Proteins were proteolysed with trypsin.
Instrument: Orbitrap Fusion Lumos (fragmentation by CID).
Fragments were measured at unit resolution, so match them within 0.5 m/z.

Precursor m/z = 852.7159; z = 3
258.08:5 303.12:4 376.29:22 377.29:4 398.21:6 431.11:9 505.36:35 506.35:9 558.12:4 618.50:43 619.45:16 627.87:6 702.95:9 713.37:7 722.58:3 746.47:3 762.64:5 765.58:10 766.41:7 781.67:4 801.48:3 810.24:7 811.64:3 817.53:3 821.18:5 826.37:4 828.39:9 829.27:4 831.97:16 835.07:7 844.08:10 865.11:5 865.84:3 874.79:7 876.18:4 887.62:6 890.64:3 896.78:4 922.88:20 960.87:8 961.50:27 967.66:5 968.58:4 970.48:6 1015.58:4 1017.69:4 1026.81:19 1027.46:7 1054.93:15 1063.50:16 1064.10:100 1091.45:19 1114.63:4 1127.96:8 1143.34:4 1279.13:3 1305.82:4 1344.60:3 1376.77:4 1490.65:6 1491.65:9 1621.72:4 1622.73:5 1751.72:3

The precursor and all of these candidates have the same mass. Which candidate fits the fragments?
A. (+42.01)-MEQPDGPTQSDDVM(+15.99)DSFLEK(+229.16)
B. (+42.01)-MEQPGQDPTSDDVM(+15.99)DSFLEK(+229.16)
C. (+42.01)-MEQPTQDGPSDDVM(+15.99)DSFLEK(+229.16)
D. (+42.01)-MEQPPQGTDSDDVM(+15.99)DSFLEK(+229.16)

Candidate B, (+42.01)-MEQPGQDPTSDDVM(+15.99)DSFLEK(+229.16). Ion matches (b and y): 13 for A, 17 for B, 13 for C and 14 for D.

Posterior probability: 0.99
Fragment annotation: 303.12 b2 | 376.29 y1 | 377.29 y1 isotope | 431.11 b3 | 505.36 y2 | 506.35 y2 isotope | 618.50 y3 | 619.45 y3 isotope | 722.58 y10 2+ | 765.58 y4 | 766.41 y4 isotope | 828.39 b7 | 829.27 b7 isotope | 844.08 b15-H2O 2+ | 865.11 y13 2+ | 922.88 y14 2+ | 967.66 y6 | 968.58 y6 isotope | 1026.81 b18 2+ | 1054.93 y17-H2O 2+ or y17-NH3 2+ | 1063.50 y17 2+ | 1114.63 y7